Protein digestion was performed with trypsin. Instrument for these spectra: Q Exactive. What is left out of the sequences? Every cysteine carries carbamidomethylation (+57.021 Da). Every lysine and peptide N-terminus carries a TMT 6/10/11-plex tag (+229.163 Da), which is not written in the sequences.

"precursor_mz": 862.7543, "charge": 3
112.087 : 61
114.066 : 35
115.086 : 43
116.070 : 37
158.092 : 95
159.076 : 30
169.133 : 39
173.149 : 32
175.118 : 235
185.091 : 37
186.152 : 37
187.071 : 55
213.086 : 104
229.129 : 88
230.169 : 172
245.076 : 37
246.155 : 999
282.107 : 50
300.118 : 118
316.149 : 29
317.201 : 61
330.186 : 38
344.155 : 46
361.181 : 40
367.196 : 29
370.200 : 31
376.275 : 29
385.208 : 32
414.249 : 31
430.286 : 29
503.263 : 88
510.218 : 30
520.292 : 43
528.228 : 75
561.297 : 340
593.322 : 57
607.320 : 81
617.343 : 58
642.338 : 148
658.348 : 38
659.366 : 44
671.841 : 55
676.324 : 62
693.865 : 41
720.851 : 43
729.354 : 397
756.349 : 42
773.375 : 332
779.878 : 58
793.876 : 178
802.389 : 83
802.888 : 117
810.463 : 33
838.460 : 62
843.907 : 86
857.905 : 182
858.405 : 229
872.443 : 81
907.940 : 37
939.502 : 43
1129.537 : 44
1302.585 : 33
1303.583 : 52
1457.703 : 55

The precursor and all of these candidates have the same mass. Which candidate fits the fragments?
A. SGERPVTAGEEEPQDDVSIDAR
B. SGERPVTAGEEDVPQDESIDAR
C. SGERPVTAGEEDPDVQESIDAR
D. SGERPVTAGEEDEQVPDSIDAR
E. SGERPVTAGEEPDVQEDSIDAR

It is D, SGERPVTAGEEDEQVPDSIDAR. For the b and y ions, the match counts are 10 for A, 13 for B, 13 for C, 18 for D and 11 for E.

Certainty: 99%
What each peak is: {"R-NH3 immonium": 112.087, "y1-NH3": 158.092, "internal-GE-CO": 159.076, "y1": 175.118, "internal-PD-CO": 185.091, "internal-GE": 187.071, "internal-PD": 213.086, "y2-NH3": 229.129, "whole tag": 230.169, "internal-ED": 245.076, "y2": 246.155, "internal-PDS-H2O": 282.107, "internal-PDS": 300.118, "internal-DSI": 316.149, "b1": 317.201, "b4++": 330.186, "y3-NH3": 344.155, "y3": 361.181, "b5-NH3++": 370.200, "b3": 503.263, "internal-PDSID": 528.228, "y5": 561.297, "b10++": 607.320, "b4-NH3": 642.338, "b4": 659.366, "b11++": 671.841, "y6": 676.324, "b12++": 729.354, "y7-NH3": 756.349, "y7": 773.375, "b13++": 793.876, "b6-NH3": 838.460, "b14++": 857.905, "b14++ isotope": 858.405, "y8": 872.443, "b7-NH3": 939.502, "y10": 1129.537, "b12": 1457.703}